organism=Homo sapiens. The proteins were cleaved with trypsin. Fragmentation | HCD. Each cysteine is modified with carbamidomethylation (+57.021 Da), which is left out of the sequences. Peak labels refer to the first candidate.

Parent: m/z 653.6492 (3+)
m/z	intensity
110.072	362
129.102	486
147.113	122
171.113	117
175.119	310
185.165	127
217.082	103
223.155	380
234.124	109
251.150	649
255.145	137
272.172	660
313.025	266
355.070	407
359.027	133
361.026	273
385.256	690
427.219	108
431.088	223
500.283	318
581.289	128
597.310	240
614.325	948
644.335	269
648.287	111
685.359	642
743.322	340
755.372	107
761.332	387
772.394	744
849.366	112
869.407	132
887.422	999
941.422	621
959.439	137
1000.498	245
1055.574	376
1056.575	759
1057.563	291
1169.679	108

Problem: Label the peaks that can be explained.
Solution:
y1	175.119
y2	272.172
y3	385.256
y4	500.283
y5	614.325
y6	685.359
y7	772.394
y8	887.422
y9	1000.498
b7	761.332
b9	959.439
y2-NH3	255.145
y7-NH3	755.372
y8-H2O	869.407
b7-H2O	743.322
b9-H2O	941.422
int TD	217.082
int PTLD	427.219

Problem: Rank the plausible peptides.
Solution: (+42.01)-ATDDKTSPTLDSANDLPR
Posterior probability: 99%

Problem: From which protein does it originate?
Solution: 1-phosphatidylinositol 3-phosphate 5-kinase (PIKFYVE, Q9Y2I7), residues 2 to 19.

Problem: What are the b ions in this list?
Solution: b7 and b9.

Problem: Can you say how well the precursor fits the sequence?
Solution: With a calculated m/z of 653.6482, the error comes to +1.5 ppm.

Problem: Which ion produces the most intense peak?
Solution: m/z 887.422 is labelled y8, which refers to the last 8 residues (DSANDLPR), charge 1+.